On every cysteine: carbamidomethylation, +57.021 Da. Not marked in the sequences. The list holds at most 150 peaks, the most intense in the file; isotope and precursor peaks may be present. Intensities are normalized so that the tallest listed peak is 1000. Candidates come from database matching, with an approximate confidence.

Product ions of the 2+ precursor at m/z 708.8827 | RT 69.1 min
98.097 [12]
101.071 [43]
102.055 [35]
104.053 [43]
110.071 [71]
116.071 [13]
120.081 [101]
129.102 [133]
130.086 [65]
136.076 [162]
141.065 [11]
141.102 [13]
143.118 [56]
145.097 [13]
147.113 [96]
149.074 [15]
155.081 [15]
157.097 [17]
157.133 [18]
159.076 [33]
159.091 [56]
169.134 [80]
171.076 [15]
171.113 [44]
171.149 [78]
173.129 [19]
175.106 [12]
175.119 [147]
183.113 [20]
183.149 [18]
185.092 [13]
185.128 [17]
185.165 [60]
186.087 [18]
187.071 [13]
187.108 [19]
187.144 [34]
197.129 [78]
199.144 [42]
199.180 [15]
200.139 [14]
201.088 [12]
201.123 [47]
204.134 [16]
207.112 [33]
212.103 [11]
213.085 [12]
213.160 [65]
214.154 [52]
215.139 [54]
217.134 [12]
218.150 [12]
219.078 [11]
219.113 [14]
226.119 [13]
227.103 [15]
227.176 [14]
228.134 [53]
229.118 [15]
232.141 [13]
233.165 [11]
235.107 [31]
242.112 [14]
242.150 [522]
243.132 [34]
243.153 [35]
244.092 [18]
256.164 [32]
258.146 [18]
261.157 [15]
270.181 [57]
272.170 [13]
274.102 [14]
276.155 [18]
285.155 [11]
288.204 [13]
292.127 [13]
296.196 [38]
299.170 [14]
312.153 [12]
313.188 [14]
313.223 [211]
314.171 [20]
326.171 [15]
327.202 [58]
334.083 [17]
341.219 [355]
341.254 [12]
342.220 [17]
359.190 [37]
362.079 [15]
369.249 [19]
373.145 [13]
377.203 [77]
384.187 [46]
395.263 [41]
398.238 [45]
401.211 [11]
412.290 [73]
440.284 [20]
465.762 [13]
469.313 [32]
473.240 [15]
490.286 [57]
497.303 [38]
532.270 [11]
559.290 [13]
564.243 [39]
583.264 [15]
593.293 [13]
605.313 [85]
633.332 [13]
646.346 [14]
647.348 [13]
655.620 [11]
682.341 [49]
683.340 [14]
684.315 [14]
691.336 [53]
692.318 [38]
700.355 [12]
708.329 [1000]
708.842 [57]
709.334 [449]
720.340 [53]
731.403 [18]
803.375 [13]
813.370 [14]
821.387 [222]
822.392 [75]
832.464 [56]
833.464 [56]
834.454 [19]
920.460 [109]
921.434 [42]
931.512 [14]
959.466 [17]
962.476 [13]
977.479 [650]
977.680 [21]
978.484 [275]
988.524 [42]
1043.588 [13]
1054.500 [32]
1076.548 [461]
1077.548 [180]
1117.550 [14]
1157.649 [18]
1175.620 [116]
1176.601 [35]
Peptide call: AGIVVGVTDDLTEK
Confidence in the match: 0.99
Modified residues: none
Chemical formula: C61H105N15O23
Theoretical neutral mass: 1415.7508 Da
Bond coverage: 11 of 13
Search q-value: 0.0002
From protein: Alanine--tRNA ligase (alaS, A0A3G8M7W0)
Order not fixed by the main ion series: A1-I3
Fragment annotation: y9 977.48 | b3 242.15 | y10 1076.55 | b4 341.22 | y9 iso1 978.48 | y7 821.39 | a4 313.22 | y10 iso1 1077.55 | y1-H2O 129.10 | y11 1175.62 | y8 920.46 | y1 147.11 | y5 605.31 | internal-VV-CO 171.15 | internal-LT-H2O 197.13 | y3 377.20 | y7 iso1 822.39 | a5 412.29 | internal-IV 213.16 | y1-NH3 130.09 | internal-IV-CO 185.17 | internal-GIV 270.18 | y4 490.29 | internal-GI-CO 143.12 | internal-LT 215.14 | y6 720.34 | a3 214.15 | internal-VT 201.12 | internal-GI 171.11 | a2 101.07 | internal-VV 199.14 | b6 497.30 | y3-H2O 359.19 | imm(E) 102.06 | b3 iso1 243.15 | internal-LT-CO 187.14 | internal-VVG 256.16 | a6 469.31 | b5 440.28 | internal-VT-H2O 183.11 | internal-GIVV 369.25 | internal-VT-CO 173.13 | y2-H2O 258.15 | y2 276.16 | y9-H2O 959.47 | b4 iso1 342.22 | internal-VG 157.10 | internal-DL 229.12 | y7-H2O 803.38

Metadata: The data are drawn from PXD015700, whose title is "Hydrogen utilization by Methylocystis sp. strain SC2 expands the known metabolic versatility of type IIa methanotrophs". The biological source of the sample is Methylocystis hydrogenophila. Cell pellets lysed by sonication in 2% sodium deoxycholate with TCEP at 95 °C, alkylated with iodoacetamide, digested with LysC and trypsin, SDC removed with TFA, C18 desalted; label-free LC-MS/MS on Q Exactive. Recorded for this sample: strain: SC2; material: cells. Enzyme: trypsin. The instrument used was Q Exactive.